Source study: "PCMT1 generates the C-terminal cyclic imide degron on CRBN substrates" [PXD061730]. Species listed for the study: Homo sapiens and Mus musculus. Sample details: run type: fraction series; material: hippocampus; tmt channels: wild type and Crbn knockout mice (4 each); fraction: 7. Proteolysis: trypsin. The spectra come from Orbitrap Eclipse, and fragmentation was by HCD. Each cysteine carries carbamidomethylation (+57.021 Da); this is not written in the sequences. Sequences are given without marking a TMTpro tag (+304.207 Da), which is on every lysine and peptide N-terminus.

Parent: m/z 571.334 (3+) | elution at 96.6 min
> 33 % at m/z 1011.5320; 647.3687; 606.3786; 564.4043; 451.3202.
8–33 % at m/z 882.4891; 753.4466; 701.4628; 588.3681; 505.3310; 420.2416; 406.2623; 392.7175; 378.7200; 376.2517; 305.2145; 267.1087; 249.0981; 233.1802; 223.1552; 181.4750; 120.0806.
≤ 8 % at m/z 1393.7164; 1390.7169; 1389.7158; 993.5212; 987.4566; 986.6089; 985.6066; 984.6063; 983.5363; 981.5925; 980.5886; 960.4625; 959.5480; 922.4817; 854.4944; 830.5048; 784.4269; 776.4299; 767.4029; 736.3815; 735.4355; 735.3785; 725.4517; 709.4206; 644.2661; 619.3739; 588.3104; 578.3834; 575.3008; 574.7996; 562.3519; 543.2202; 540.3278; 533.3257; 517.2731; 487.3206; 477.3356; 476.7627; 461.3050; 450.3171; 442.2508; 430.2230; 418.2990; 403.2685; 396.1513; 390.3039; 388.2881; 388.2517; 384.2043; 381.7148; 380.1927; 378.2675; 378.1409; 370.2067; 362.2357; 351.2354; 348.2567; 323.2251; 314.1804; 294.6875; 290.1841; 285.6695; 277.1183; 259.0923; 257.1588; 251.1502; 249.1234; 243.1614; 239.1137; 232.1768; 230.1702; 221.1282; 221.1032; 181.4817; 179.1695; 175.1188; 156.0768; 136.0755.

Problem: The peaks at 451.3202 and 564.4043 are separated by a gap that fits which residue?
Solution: Gap of 113.0841 observed, consistent with residue mass 113.0841 for leucine or isoleucine (L/I).

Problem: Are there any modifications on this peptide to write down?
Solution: No.

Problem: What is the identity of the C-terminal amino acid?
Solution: Lysine (K)

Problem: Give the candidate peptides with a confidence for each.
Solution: TVTFEEHIK (secure)

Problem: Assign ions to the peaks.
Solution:
m/z 120.0806: F immonium
m/z 221.1282: TF-28 internal
m/z 223.1552: HI-28 internal
m/z 239.1137: EH-28 internal
m/z 249.0981: EH-18 internal
m/z 249.1234: TF internal
m/z 251.1502: HI internal
m/z 259.0923: EE internal
m/z 267.1087: EH internal
m/z 277.1183: FE internal
m/z 305.2145: intact tag
m/z 351.2354: y3^2
m/z 378.1409: EEH-18 internal
m/z 378.2675: a1
m/z 380.1927: EHI internal
m/z 396.1513: EEH internal
m/z 406.2623: b1
m/z 451.3202: y1
m/z 477.3356: a2
m/z 487.3206: b2-18
m/z 505.3310: b2
m/z 543.2202: FEEH internal
m/z 564.4043: y2
m/z 574.7996: b7^2
m/z 575.3008: b7^2 isotope
m/z 578.3834: a3
m/z 588.3681: b3-18
m/z 606.3786: b3
m/z 701.4628: y3
m/z 725.4517: a4
m/z 735.4355: b4-18
m/z 753.4466: b4
m/z 830.5048: y4
m/z 854.4944: a5
m/z 882.4891: b5
m/z 959.5480: y5
m/z 983.5363: a6
m/z 993.5212: b6-18
m/z 1011.5320: b6

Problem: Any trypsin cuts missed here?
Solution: It has none.

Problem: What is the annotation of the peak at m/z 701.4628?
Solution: The peak at m/z 701.4628 is assigned to y3, which represents the last 3 residues (HIK), charge 1+.

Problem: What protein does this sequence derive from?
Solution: Inositol 1,4,5-trisphosphate-gated calcium channel ITPR1 (ITPR1, Q14643, Homo sapiens), residues 2633 to 2641; number of other genes with the same peptide: 1.